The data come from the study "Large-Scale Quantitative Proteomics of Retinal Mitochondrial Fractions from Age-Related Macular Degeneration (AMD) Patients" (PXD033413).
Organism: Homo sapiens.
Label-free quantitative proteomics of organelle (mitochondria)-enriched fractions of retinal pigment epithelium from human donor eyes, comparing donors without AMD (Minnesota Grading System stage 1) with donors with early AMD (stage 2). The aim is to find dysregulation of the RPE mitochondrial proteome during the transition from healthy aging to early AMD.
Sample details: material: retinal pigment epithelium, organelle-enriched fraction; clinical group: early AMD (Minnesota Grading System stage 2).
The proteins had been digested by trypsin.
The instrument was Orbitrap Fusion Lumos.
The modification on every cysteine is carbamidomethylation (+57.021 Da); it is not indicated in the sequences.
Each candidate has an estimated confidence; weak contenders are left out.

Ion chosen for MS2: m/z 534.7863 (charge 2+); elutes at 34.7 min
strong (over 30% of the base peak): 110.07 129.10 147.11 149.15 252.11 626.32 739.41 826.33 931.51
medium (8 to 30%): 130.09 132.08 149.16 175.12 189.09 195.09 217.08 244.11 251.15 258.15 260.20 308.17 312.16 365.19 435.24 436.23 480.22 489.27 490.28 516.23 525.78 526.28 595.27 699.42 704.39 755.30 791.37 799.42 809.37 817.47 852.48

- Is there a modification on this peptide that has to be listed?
  The answer is no.

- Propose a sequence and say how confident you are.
  HNIVDETLK
Certainty: high, 99%

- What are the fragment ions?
  y1 147.11
y2 260.20
y4 490.28
y6 704.39
y7 817.47
y8 931.51
b2 252.11
b3 365.19
b7 809.37
y1-18 129.10
y1-17 130.09
b7-18 791.37
precursor-18^2+ 525.78
precursor-17^2+ 526.28
immonium H 110.07

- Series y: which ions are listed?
  y1, y2, y4, y6, y7 and y8.

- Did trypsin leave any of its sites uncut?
  None.

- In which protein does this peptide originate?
  Motile sperm domain-containing protein 2 (MOSPD2, Q8NHP6), residues 55 to 63.